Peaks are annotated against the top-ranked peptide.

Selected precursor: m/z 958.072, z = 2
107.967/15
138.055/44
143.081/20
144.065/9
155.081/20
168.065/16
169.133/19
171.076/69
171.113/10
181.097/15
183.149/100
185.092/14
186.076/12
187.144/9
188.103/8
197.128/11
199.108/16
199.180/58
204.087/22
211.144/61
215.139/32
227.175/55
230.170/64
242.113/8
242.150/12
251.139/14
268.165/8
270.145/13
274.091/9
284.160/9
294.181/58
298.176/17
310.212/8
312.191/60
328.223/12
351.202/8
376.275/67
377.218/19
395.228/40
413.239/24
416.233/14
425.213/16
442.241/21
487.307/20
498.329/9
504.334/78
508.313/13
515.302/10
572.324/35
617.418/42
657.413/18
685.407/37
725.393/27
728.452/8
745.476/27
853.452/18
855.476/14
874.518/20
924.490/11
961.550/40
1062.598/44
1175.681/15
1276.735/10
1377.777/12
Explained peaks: y1 +K[TMT6plex] at 376.275, y2 +Q at 504.334, y3 +I at 617.418, y4 +Q at 745.476, y5 +E at 874.518, y6 +S at 961.550, y7 +T at 1062.598, y8 +L at 1175.681, y9 +T at 1276.735, y10 +T at 1377.777, b2 +LL at 227.175, b3 +T at 328.223, y2-NH3 at 487.307, y4-NH3 at 728.452, b3-H2O at 310.212, a2 at 199.180, internal-LTP-H2O at 294.181, internal-LTP at 312.191, internal-TPIT at 413.239, cleaved tag at 230.170
Sequence: LLTPITTLTSEQIQK[TMT6plex]
Conf.: 99%
Elemental formula: C83[13C]4H152N19[15N]O27
Theoretical neutral mass: 1914.1240 Da
Matched intensity: 44%
Cleavages seen: 12 of 14
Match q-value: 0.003
Source protein: Collagen alpha-3(VI) chain (COL6A3, P12111)
Location: 1404-1418
Precursor neutral mass: 1914.129 Da
Order not shown by the fragments: P4-I5

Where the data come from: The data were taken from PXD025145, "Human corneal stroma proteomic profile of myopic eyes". Sample organism: Homo sapiens. The sample: run type: fraction series; material: corneal stroma tissue (surgical lenticule); clinical group: myopia; tmt channels: low myopia (3 pools) and high myopia (3 pools); fraction: fraction 11. Proteolysis was carried out with trypsin. For these measurements the instrument was Q Exactive and fragmentation was done by HCD.